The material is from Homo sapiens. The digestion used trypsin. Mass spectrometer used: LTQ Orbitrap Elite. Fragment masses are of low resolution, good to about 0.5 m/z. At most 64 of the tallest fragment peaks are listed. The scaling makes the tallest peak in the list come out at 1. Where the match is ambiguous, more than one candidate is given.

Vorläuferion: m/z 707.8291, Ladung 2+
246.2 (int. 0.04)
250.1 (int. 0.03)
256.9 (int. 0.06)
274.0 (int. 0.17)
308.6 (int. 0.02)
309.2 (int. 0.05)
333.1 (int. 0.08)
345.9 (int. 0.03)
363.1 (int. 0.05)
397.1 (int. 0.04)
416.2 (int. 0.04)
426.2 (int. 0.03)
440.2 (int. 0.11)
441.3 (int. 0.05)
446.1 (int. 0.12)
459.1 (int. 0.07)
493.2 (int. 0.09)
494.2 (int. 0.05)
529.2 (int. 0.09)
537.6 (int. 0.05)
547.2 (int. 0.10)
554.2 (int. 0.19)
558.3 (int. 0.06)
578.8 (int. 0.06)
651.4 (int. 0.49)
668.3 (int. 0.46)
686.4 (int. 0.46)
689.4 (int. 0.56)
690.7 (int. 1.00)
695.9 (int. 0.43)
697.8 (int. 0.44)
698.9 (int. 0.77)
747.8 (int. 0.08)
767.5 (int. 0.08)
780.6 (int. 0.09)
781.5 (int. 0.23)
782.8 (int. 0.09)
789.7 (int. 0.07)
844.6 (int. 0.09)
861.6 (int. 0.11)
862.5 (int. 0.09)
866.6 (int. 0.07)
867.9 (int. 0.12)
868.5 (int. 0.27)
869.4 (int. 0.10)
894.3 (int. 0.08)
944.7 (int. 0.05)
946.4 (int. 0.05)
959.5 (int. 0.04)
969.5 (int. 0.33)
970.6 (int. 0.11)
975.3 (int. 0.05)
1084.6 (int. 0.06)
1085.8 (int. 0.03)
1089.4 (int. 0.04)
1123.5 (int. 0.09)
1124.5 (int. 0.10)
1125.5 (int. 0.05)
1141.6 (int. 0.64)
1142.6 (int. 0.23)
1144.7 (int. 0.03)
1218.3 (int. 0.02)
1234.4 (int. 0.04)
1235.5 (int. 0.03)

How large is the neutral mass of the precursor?
With 1.00728 as the proton mass, (m/z − 1.00728) × 2 = 1413.644 Da.

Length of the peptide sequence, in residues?
Number of residues: 12.

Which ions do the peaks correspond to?
309.2 is y2; 440.2 is y3; 554.2 is y4; 668.3 is y5; 781.5 is y6; 868.5 is y7; 969.5 is y8; 1084.6 is y9; 1141.6 is y10; 651.4 is y11²⁺; 274.0 is b2; 446.1 is b4; 547.2 is b5; 975.3 is b9; 1234.4 is b11; 1123.5 is y10-H2O; 1124.5 is y10-NH3; 529.2 is b5-H2O; 1089.4 is b10-NH3; 246.2 is a2; 698.9 is prec-H2O²⁺; 869.4 is y7 iso1; 970.6 is y8 iso1; 1125.5 is y10-NH3 iso1; 1142.6 is y10 iso1; 1235.5 is b11 iso1

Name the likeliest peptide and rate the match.
LC(cam)GDTSLNNMQR(+6), confident, 99%